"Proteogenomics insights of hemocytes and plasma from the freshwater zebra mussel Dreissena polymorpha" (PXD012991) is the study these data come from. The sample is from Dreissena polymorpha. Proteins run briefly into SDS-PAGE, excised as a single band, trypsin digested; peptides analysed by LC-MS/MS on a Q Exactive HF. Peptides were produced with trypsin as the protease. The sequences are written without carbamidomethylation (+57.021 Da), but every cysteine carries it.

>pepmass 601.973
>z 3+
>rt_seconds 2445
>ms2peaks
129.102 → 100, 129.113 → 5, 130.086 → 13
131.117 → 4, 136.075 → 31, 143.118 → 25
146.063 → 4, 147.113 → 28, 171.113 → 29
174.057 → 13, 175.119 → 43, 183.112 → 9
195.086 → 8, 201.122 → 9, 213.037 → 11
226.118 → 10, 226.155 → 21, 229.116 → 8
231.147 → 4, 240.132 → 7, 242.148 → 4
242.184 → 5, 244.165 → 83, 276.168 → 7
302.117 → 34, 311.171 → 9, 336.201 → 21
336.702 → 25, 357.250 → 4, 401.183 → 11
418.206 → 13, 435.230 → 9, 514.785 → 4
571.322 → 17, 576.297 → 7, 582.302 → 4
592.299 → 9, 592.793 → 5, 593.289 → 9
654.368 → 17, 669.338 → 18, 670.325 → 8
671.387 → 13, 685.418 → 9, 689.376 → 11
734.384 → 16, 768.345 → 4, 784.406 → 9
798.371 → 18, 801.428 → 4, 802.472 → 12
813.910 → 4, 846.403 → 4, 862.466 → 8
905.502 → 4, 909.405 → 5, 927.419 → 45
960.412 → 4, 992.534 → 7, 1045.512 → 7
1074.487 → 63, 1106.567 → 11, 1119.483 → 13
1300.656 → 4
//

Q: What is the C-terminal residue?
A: K, that is, lysine.

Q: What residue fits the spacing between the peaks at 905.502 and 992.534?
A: A gap of 87.032 fits serine (S), residue mass 87.032.

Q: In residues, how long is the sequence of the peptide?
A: The peptide is 17 residues long.

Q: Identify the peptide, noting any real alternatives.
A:
- LGSM[Oxidation]VGHNSGYIQSLPK (prob. 99%)

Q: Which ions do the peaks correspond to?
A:
* 147.113 = y1
* 244.165 = y2
* 357.250 = y3
* 685.418 = y6
* 905.502 = y8
* 992.534 = y9
* 1106.567 = y10
* 1300.656 = y12
* 171.113 = b2
* 1119.483 = b11
* 129.102 = y1-H2O
* 130.086 = y1-NH3
* 226.155 = y2-H2O
* 240.132 = b3-H2O
* 143.118 = a2
* 136.075 = imm Y